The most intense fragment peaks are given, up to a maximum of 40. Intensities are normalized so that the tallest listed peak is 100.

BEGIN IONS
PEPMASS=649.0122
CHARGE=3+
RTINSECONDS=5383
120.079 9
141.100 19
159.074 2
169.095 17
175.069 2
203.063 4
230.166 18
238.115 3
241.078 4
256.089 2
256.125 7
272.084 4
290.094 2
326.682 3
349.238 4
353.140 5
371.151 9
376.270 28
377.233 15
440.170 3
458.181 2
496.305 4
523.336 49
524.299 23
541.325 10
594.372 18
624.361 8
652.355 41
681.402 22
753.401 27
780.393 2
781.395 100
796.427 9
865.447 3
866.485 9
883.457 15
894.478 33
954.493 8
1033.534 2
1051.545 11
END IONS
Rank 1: [+229.1629]-FFQELPASDSAFK[+229.1629]
P(correct): 0.99
Other candidates: none close
Elemental formula: C86[13C]8H139N17[15N]2O25; Calculated mass: 1944.0399 Da; Precursor mass error: -12.9 ppm; Bonds covered: 12 of 12; Protein match: Pyridoxal-dependent decarboxylase domain-containing protein 1 (Pdxdc1, Q99K01); Species: Mus musculus; Precursor neutral mass: 1944.015 Da; Order not shown by the fragments: none
Peak labels: 120.079 -> Imm-F, 141.100 -> PA-28 internal, 159.074 -> AS internal, 169.095 -> PA internal, 175.069 -> SD-28 internal, 203.063 -> SD internal, 230.166 -> tag ion, 238.115 -> PAS-18 internal, 256.125 -> PAS internal, 272.084 -> SDS-18 internal, 290.094 -> SDS internal, 349.238 -> a1, 371.151 -> PASD internal, 376.270 -> y1, 377.233 -> b1, 458.181 -> PASDS internal, 496.305 -> a2, 523.336 -> y2, 524.299 -> b2, 594.372 -> y3, 624.361 -> a3, 652.355 -> b3, 681.402 -> y4, 753.401 -> a4, 781.395 -> b4, 796.427 -> y5, 865.447 -> y6-18, 866.485 -> a5, 883.457 -> y6, 894.478 -> b5, 954.493 -> y7, 1033.534 -> y8-18, 1051.545 -> y8

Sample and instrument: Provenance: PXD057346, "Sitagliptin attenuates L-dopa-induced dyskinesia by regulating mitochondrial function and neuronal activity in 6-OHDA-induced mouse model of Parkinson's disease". The sample originates from Mus musculus. Experimental condition: run type: fraction series; material: striatum; mixed conditions: vehicle + L-dopa and sitagliptin + L-dopa; fraction: fraction 09. The digestion used trypsin. Spectra were recorded on Orbitrap Exploris 240 using HCD fragmentation.